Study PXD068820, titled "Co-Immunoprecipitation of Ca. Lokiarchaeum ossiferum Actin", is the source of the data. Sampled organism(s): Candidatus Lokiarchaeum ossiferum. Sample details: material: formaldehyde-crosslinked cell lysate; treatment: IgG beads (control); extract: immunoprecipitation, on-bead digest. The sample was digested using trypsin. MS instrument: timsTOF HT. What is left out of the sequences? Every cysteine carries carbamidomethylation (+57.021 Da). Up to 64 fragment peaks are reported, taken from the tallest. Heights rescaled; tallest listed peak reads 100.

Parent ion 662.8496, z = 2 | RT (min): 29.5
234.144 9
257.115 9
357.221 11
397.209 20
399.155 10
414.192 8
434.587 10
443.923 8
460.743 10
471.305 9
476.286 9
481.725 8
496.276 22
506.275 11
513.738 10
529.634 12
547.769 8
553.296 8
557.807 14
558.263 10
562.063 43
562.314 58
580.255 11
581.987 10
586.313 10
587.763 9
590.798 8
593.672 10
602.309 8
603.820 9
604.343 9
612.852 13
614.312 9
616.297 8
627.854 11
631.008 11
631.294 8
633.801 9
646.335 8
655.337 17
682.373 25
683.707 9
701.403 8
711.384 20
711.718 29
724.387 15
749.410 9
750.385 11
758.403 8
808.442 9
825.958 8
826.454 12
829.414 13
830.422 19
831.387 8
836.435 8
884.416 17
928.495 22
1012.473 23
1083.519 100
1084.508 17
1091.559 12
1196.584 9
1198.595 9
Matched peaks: 234.14 y2 +SK, 397.21 y3 +Y, 496.28 y4 +V, 724.39 y6 +ID, 884.42 y7 +C, 1012.47 y9 +GA, 1083.52 y10 +A, 1196.58 y11 +I, 829.41 b8, 928.50 b9 +V, 1091.56 b10 +Y
Possible identities:
* KIAGACIDVYSK | high, 99%
Modified residues: only the fixed ones; Intensity explained: 29%; Backbone bonds with an ion: 8 of 11; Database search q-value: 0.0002; Source protein: Glyoxylate reductase (NEF87_002044, A0ABY6HQJ2); Species: Candidatus Lokiarchaeum; Order taken from the database: G4-A5, I7-D8, S11-K12